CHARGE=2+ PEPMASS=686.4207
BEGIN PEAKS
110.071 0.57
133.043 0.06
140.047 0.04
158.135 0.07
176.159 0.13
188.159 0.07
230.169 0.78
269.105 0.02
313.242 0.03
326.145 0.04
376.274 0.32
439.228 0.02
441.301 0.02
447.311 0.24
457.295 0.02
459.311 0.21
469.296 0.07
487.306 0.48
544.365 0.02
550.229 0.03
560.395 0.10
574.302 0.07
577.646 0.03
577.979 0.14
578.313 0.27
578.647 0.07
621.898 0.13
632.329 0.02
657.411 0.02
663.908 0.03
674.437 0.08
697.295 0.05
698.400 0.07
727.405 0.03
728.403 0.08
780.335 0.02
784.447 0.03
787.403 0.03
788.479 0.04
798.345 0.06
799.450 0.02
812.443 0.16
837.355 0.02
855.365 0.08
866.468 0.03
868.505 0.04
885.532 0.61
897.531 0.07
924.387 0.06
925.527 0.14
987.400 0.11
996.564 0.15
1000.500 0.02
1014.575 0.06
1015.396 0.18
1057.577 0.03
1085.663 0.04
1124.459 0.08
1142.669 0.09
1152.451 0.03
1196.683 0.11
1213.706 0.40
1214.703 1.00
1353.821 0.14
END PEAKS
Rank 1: (ac)-SK(tmt)PNNLAK(tmt)
Reliability: secure
Modified residues: acetylation on the N-terminus, a TMT 6/10/11-plex tag on K2 and a TMT 6/10/11-plex tag on K8; Formula: C55[13C]8H108N14[15N]2O17; Monoisotopic mass: 1370.8287 Da; Precursor mass error: -1.4 ppm; Share of listed intensity explained: 46%; Bonds covered: 7 of 7; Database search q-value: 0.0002; Protein: Protein kinase domain-containing protein (NEMVEDRAFT_v1g205307, A7S1E1); Taxon: Nematostella vectensis
Peak labels:
230.169 → cleaved tag
326.145 → internal PNN
376.274 → y1
439.228 → internal PNNL
447.311 → y2
459.311 → a2
469.296 → b2-H2O
487.306 → b2
560.395 → y3
621.898 → y7 2+
657.411 → y4-NH3
674.437 → y4
698.400 → b4
784.447 → a5
788.479 → y5
812.443 → b5
868.505 → y6-NH3
885.532 → y6
897.531 → a6
925.527 → b6
996.564 → b7

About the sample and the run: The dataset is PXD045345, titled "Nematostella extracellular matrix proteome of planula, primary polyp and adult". The analysed material came from Nematostella vectensis. Cleaved with trypsin. Tandem mass spectra were obtained on Q Exactive.